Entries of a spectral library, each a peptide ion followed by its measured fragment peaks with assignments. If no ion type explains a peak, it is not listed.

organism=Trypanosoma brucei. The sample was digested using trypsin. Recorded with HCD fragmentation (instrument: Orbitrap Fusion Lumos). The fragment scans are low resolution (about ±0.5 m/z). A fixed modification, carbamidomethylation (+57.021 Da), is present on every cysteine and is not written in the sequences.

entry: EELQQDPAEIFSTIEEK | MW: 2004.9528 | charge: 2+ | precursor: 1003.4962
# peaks
231.14 154 a2,
241.11 158 b2-H2O,
258.18 108 y2-H2O,
259.14 484 b2,
276.18 99 y2,
354.20 404 b3-H2O,
372.20 314 b3,
387.21 197 y3-H2O,
405.22 168 y3,
482.28 162 b4-H2O,
500.28 99 b4,
518.34 137 y4,
610.37 75 b5-H2O,
619.39 150 y5,
628.36 93 b5,
706.40 299 y6,
707.43 142 y6 isotope,
725.47 90 b6-H2O,
809.12 140 y14-H2O++,
853.53 399 y7,
854.52 176 y7 isotope,
966.59 204 y8,
967.56 107 y8 isotope,
1095.66 128 y9,
1096.62 86 y9 isotope,
1166.68 132 y10,
1263.77 999 y11,
1264.74 721 y11 isotope,
1378.81 373 y12,
1379.81 278 y12 isotope,
1506.84 143 y13,
1507.84 142 y13 isotope
Confidence in the match: 90%

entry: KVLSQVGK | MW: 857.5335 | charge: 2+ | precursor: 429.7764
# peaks
147.43 543 y1,
200.42 249 a2,
204.41 917 y2,
210.40 295 b2-H2O,
216.27 521 y4++,
228.36 225 b2,
303.38 826 y3,
313.34 125 a3,
324.34 144 b3-NH3,
341.24 247 b3,
410.35 238 b4-H2O,
414.33 322 y4-NH3,
518.38 654 y5,
519.38 174 y5 isotope,
539.38 133 b5-NH3,
556.39 112 b5,
631.45 999 y6,
632.41 403 y6 isotope,
730.52 495 y7,
731.51 195 y7 isotope
Confidence in the match: 99%

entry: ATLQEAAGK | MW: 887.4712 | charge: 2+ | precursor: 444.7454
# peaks
145.15 224 a2,
147.21 134 y1,
155.12 101 b2-H2O,
173.16 158 b2,
186.20 69 y2-H2O,
187.17 221 y2-NH3,
204.17 207 y2,
268.23 67 b3-H2O,
275.22 201 y3,
329.24 88 y4-NH3,
346.23 191 y4,
358.94 999 y7++,
457.25 96 y5-H2O,
475.28 173 y5,
476.26 55 y5 isotope,
586.33 234 y6-NH3 or a6,
603.36 158 y6,
604.34 47 y6 isotope,
716.44 128 y7,
717.42 46 y7 isotope
Confidence in the match: 99%

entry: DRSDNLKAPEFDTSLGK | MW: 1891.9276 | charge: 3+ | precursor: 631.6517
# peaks
186.19 186 y2-H2O,
204.22 393 y2,
317.27 174 y3,
333.28 434 b9+++,
384.44 175 y7++,
404.31 290 y4,
450.91 913 b8++,
474.26 354 b4,
497.34 586 y9++,
505.33 342 y5,
588.33 817 b5,
589.37 207 b5 isotope,
620.33 197 y6,
701.42 856 b6,
702.40 293 b6 isotope,
767.47 496 y7,
768.51 206 y7 isotope,
829.50 494 b7,
830.49 191 b7 isotope,
882.52 167 b8-H2O,
896.52 293 y8,
900.57 352 b8,
901.52 184 b8 isotope,
993.61 999 y9,
994.57 480 y9 isotope,
1064.60 440 y10,
1065.59 239 y10 isotope
Confidence in the match: 99%